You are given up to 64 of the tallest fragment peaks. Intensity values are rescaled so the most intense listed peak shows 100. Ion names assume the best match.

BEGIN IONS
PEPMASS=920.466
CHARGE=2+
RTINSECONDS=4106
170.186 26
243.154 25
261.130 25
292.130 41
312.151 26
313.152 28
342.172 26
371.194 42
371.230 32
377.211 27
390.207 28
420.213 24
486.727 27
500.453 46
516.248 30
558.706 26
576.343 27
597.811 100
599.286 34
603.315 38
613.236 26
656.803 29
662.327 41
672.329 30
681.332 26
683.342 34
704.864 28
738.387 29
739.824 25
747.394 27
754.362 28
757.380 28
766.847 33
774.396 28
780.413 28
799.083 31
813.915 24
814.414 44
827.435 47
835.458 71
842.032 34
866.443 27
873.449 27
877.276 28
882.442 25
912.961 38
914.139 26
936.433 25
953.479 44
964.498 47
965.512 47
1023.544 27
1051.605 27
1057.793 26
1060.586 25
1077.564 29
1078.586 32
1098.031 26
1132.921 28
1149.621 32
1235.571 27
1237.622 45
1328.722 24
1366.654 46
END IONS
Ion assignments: y7 = 835.458; y8 +E = 964.498; y9 +L = 1077.564; y10 +C(cam) = 1237.622; y11 +E = 1366.654; y13^2+ +FL = 813.915; b5 = 603.315; y13^2+ M+1 = 814.414
Possible peptides:
1) (cam)-GVFLEC(cam)LEPYILSDK (long shot)
Neutral mass: 1838.917 Da

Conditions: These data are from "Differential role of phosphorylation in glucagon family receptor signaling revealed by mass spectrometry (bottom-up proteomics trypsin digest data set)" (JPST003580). Sample source (organism): Homo sapiens. Sample details: strain: FreeStyle 293-F; material: cells; treatment: glucagon (1-29); dose: 1 µM; time: 10 min. The digesting enzyme was trypsin.